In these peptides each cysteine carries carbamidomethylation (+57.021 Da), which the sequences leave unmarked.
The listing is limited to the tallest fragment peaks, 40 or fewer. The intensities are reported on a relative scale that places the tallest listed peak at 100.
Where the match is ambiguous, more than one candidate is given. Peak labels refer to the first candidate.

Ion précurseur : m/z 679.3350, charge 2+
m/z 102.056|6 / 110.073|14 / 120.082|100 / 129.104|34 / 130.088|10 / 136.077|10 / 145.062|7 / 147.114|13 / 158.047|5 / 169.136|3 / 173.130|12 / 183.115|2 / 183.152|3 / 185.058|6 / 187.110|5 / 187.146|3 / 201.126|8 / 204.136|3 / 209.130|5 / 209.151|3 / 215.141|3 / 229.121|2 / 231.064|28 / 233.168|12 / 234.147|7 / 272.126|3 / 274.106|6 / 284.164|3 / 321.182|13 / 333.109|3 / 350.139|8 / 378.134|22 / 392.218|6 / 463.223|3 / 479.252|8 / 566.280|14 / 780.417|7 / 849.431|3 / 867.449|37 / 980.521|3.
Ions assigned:
* 120.082 = immonium F
* 129.104 = y1-H2O
* 130.088 = y1-NH3
* 147.114 = y1
* 173.130 = int IS-CO
* 183.115 = int IS-H2O
* 187.146 = int TL-CO
* 201.126 = int IS
* 215.141 = int TL
* 231.064 = b2
* 234.147 = y2
* 321.182 = y3
* 350.139 = a3
* 378.134 = b3
* 392.218 = y4
* 463.223 = int DFIS
* 479.252 = y5
* 566.280 = y6
* 780.417 = y8
* 867.449 = y9
Candidates:
1. N[Deamidated]DFISTLSSASSK, probability 0.99
Modifications: deamidation on N1
Formula: C57H92N14O24
Monoisotopic mass: 1356.6409 Da
Bonds covered: 10 of 12
Measured neutral mass: 1356.655 Da
Stretches of unproven order: N1-D2, T6-L7

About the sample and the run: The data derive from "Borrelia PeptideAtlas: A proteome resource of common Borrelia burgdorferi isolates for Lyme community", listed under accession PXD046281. The specimen is from Borreliella burgdorferi. Recorded for this sample: strain: B31; time: stationary phase; method: Q Exactive.